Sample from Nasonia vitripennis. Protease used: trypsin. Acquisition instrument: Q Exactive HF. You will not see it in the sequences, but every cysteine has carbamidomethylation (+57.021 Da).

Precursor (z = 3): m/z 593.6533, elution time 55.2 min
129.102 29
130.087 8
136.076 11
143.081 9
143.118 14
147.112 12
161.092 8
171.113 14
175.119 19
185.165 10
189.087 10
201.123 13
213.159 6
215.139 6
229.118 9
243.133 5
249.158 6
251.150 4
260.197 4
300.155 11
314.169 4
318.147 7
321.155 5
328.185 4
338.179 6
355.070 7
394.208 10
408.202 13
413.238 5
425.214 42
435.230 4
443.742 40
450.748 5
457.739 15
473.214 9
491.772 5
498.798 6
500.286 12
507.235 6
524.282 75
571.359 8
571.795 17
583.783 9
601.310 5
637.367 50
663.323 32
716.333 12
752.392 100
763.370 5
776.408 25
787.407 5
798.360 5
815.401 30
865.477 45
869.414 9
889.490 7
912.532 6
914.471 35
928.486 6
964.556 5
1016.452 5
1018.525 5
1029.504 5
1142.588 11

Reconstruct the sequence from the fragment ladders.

Precursor neutral mass is 1777.938 Da (m/z 593.6533, charge state 3+).

The y series goes from the C-terminus, and its starting value is water plus a proton (19.018):
y1 175.119: +156.101 = R
y2 338.179: +163.060 = Y
y3 425.214: +87.035 = S
y4 524.282: +99.068 = V
y5 637.367: +113.085 = L/I
y6 752.392: +115.025 = D
y7 865.477: +113.085 = L/I
Taking the last y ion from MH+ leaves 913.47 = an unresolved gap

b ladder, read from the N-terminal end, beginning with a proton (1.007):
b2 189.087: +188.080 = possibly G + M, or S + T (order not shown)
b4 473.214: +284.127 = possibly F + H (order not shown)
b5 601.310: +128.096 = K
b6 716.333: +115.023 = D
b7 815.401: +99.068 = V
b8 914.471: +99.070 = V
b10 1142.588: +228.117 = possibly D + L/I, or E + V (order not shown)

That gives <188.080><284.127>KDVVLDLVSYR; these steps do not settle the rest. Any L could be I.

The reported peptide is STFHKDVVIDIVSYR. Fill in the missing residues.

ST weighs 188.080, for the gap of 188.080.
FH weighs 284.127, for the gap of 284.127.
Its calculated mass is 1777.936 Da, and the precursor gives 1777.938.

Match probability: 99%
Annotated peaks: 136.076 = imm. Y; 161.092 = a2; 175.119 = y1; 185.165 = int. VI-CO; 189.087 = b2; 201.123 = int. ID-CO; 213.159 = int. VI; 229.118 = int. ID; 314.169 = int. DVV; 318.147 = b3-H2O; 321.155 = y2-NH3; 328.185 = int. VID; 338.179 = y2; 408.202 = b7^2; 425.214 = y3; 457.739 = b8^2; 473.214 = b4; 524.282 = y4; 571.795 = b10^2; 601.310 = b5; 637.367 = y5; 716.333 = b6; 752.392 = y6; 787.407 = a7; 815.401 = b7; 865.477 = y7; 914.471 = b8; 1142.588 = b10